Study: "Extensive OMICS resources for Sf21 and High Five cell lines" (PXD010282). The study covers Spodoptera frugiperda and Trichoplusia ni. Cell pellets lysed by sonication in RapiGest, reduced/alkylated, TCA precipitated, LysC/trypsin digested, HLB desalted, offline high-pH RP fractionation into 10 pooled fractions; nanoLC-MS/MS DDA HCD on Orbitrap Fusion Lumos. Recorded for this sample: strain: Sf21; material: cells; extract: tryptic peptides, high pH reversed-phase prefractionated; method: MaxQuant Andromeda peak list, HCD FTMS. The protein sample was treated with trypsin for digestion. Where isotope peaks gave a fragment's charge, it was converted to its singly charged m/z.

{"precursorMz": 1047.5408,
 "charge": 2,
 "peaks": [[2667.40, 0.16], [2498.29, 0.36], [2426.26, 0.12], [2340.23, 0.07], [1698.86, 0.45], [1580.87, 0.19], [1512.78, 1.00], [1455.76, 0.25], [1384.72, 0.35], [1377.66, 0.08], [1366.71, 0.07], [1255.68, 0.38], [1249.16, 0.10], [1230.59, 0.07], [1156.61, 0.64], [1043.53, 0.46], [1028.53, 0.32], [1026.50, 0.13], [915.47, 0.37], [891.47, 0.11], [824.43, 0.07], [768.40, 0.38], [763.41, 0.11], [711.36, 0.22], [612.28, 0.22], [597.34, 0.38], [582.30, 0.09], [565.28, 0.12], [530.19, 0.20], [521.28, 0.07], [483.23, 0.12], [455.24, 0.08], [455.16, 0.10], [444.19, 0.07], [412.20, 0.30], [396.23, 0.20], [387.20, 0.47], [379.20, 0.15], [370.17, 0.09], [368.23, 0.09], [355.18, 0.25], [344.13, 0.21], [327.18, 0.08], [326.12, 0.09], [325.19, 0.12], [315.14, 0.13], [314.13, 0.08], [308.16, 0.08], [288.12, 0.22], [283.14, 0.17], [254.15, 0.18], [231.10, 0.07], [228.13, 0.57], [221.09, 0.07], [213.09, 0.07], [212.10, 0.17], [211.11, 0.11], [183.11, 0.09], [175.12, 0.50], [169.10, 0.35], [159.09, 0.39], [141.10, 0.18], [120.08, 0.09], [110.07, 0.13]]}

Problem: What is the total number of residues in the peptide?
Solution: 19 residues in total.

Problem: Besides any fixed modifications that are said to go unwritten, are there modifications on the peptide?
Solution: The answer is no.

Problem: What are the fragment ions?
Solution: {"175.12": "y1+", "387.20": "y3+", "597.34": "y5+", "768.40": "y7+", "915.47": "y8+", "1043.53": "y9+", "1156.61": "y10+", "1255.68": "y11+", "1384.72": "y12+", "1455.76": "y13+", "1512.78": "y14+", "1698.86": "y15+", "228.13": "b2+", "325.19": "b3+", "396.23": "b4+", "582.30": "b5+", "370.17": "y3-NH3+", "1026.50": "y9-NH3+", "1366.71": "y12-H2O+", "211.11": "b2-NH3+", "308.16": "b3-NH3+", "379.20": "b4-NH3+", "565.28": "b5-NH3+", "368.23": "a4+", "141.10": "internal PA-CO", "169.10": "internal PA", "212.10": "internal NP", "213.09": "internal PD", "283.14": "internal NPA", "355.18": "internal PAW", "412.20": "internal PAWG", "444.19": "internal WGAE", "483.23": "internal PAWGA", "612.28": "internal PAWGAE", "120.08": "imm F", "159.09": "imm W"}

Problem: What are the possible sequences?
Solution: LNPAWGAEVIQFGNPLPDR, very strong, 99%

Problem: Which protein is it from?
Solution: SFRICE_000033 (SFRICE_000033, A0A2H1V421, Spodoptera frugiperda), residues 498 to 516; number of other genes with the same peptide: 1.